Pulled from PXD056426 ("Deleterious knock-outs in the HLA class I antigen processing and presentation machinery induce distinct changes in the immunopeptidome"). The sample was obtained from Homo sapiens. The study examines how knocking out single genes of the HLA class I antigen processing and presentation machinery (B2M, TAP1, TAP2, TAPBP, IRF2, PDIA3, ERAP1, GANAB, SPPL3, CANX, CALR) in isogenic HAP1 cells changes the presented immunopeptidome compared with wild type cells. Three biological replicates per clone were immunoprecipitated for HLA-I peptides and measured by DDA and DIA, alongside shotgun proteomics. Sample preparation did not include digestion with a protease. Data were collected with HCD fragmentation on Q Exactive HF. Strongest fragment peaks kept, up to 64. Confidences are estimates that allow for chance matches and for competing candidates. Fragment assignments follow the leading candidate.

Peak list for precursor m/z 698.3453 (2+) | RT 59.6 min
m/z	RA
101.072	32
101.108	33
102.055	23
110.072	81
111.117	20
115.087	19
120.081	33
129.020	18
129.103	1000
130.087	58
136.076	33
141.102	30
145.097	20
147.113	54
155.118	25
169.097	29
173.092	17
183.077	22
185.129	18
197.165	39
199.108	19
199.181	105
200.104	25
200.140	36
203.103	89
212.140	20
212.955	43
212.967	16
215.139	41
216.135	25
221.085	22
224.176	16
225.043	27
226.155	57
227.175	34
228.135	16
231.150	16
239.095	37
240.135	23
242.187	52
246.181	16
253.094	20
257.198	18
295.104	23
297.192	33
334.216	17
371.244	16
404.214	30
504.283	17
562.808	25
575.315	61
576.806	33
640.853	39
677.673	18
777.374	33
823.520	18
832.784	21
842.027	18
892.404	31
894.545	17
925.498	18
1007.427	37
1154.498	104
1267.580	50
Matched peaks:
ion	m/z
y5	575.315
y7 +SD	777.374
y8 +D	892.404
y9 +D	1007.427
y10 +F	1154.498
y11 +L	1267.580
b2 +KL	242.187
b4 +FD	504.283
y2-H2O	215.139
b2-H2O	224.176
b3-H2O	371.244
a1	101.108
E immonium	102.055
F immonium	120.081
Peptide: KLFDDSDERGTL
Confidence: 0.99
Mods: none
Theoretical neutral mass: 1394.6678 Da
Mass error: +5.9 ppm
Explained intensity: 18%
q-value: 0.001
From protein: 17S U2 SnRNP complex component HTATSF1 (HTATSF1, O43719)
Residues: 716-727
Species: Homo sapiens
Measured neutral mass: 1394.676 Da
Order not fixed by the main ion series: S6-D7, E8-L12